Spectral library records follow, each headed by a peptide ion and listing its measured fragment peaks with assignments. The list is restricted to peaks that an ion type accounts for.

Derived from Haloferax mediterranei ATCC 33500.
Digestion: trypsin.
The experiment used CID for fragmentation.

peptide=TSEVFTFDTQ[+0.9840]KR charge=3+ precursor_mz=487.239
74.060  91 (a1+)
84.043  12 (immonium E-H2O)
120.080  18 (immonium F)
161.091  78 (a2+)
171.074  21 (b2-H2O+)
189.087  100 (b2+)
201.122  32 (internal-EV-CO)
229.119  19 (internal-EV)
267.159  17 (y4++)
300.115  50 (b3-H2O+)
318.131  23 (b3+)
398.202  14 (y6++)
399.180  11 (b4-H2O+)
481.235  44 (precursor-H2O+++)
522.258  31 (y8++)
533.300  9 (y4+)
636.308  58 (y10++)
679.834  41 (y11++)
Probability: 0.90

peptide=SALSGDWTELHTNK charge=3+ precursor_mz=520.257
60.045  9 (a1+)
86.096  100 (immonium L/I)
87.098  9 (immonium L/I isotope)
102.055  3 (immonium E)
129.101  7 (y1-H2O+)
131.081  61 (y2++)
145.061  5 (internal-SG)
147.111  4 (y1+)
159.078  51 (b2+)
201.121  6 (internal-LS)
272.159  12 (b3+)
359.196  4 (b4+)
362.203  4 (y3+)
467.565  8 (y12+++)
499.259  13 (y4+)
506.244  4 (y8-NH3++)
514.765  4 (y8++)
531.237  3 (b6+)
600.781  25 (y10++)
612.342  5 (y5+)
635.300  11 (y11-H2O++)
644.306  30 (y11++)
692.337  10 (y12-NH3++)
700.846  31 (y12++)
736.367  10 (y13++)
842.431  9 (y7+)
Probability: 0.99

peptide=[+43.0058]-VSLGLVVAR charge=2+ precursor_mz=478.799
72.080  30 (immonium V)
86.096  78 (immonium L/I)
115.086  79 (a1+)
143.080  100 (b1+)
201.122  6 (internal-SL)
212.103  16 (b2-H2O+)
229.127  9 (y2-NH3+)
230.111  58 (b2+)
246.153  6 (y2+)
315.202  12 (a3+)
325.186  33 (b3-H2O+)
343.197  9 (b3+)
345.221  20 (y3+)
364.243  13 (y7++)
400.219  33 (b4+)
444.295  40 (y4+)
557.373  14 (y5+)
614.400  94 (y6+)
727.482  26 (y7+)
814.517  45 (y8+)
Probability: 0.85